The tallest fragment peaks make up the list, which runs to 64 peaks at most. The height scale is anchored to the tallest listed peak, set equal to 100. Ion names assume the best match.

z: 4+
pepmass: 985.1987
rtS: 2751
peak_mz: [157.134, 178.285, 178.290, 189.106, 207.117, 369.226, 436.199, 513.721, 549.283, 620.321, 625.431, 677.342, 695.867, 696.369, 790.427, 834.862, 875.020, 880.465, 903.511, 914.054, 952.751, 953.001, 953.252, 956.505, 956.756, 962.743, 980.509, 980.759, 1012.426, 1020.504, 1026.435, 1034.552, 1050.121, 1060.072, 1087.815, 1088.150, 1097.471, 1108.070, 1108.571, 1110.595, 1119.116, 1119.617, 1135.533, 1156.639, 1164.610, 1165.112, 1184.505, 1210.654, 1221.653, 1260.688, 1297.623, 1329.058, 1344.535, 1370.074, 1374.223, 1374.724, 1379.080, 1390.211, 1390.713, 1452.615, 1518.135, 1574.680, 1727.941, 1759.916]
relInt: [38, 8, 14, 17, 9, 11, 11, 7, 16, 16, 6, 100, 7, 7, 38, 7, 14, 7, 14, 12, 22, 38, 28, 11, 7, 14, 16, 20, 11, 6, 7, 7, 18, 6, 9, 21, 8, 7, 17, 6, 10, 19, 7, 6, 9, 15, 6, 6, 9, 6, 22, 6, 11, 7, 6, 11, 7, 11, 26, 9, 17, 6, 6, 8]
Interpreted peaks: 436.199 is y3, 549.283 is y4, 620.321 is y5, 677.342 is y6, 790.427 is y7, 903.511 is y8, 1034.552 is y9, 1135.533 is y20++, 1297.623 is y23++, 1026.435 is b9, 513.721 is b9++, 1097.471 is b10, 1184.505 is b11, 1344.535 is b12, 834.862 is b15++, 1379.080 is b25++, 1452.615 is b26++, 1518.135 is b27++, 1012.426 is b27+++, 1574.680 is b28++, 1050.121 is b28+++, 1087.815 is b29+++, 1370.074 is b25-H2O++, 1088.150 is b29+++ M+1
Top hit: NGLHSVC[Carbamidomethyl]EEASC[Carbamidomethyl]PNLAEC[Carbamidomethyl]FNHGTATFMILGAIC[Carbamidomethyl]TR
Posterior probability: 0.90
Other candidates: n/a
Elemental formula: C164H257N49O54S5 | Theoretical neutral mass: 3936.7474 Da | Bonds covered: 13 of 34 | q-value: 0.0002 | Source protein: Lipoyl synthase (lipA, P60718) | Location: 62-96 | Species: Escherichia coli | Neutral mass: 3936.766 Da | Residues whose order the peaks leave open: N1-E9, P13-L15, A16-T25, C33-R35

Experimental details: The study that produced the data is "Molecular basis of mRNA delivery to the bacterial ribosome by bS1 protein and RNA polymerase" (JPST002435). Sample source (organism): Escherichia coli. Conditions of this sample: fraction: peptide SEC fraction 6. Digest: trypsin. Setup: Orbitrap Fusion Lumos, HCD.